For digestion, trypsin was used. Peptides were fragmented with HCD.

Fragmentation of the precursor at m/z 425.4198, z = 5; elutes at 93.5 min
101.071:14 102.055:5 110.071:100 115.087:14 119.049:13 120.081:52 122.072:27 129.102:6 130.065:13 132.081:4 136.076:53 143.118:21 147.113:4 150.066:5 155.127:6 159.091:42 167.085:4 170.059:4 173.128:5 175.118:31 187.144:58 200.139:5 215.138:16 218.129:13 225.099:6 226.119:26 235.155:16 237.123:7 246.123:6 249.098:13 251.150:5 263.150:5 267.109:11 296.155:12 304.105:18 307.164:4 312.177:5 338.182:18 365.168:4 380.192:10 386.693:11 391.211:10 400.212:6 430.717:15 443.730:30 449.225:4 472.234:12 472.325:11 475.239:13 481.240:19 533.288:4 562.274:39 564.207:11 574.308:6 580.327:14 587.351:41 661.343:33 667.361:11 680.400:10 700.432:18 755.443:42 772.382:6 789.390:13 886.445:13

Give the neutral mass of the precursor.
It comes to 2122.063 Da, via (m/z − 1.00728) × 5.

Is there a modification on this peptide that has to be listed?
None.

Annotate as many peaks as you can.
175.118 is y1 +R, 338.182 is y2 +Y, 475.239 is y3 +H, 562.274 is y4 +S, 661.343 is y5 +V, 789.390 is y6 +Q, 886.445 is y7 +P, 443.730 is y7++, 296.155 is y7+++, 215.138 is b2 +TL, 481.240 is b4 +EH, 430.717 is b7++ +LEH, 772.382 is y6-NH3, 386.693 is y6-NH3++, 472.234 is b8-H2O++, 187.144 is a2, 225.099 is internal SH, 226.119 is internal PQ, 249.098 is internal EH-H2O, 251.150 is internal HL, 267.109 is internal EH, 380.192 is internal LEH, 101.071 is imm(Q), 102.055 is imm(E), 110.071 is imm(H), 136.076 is imm(Y)

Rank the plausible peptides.
TLEHLEHTYLPQVSHYR - almost certain, 99%

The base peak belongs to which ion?
m/z 110.071 is labelled imm(H), which refers to the immonium ion of histidine.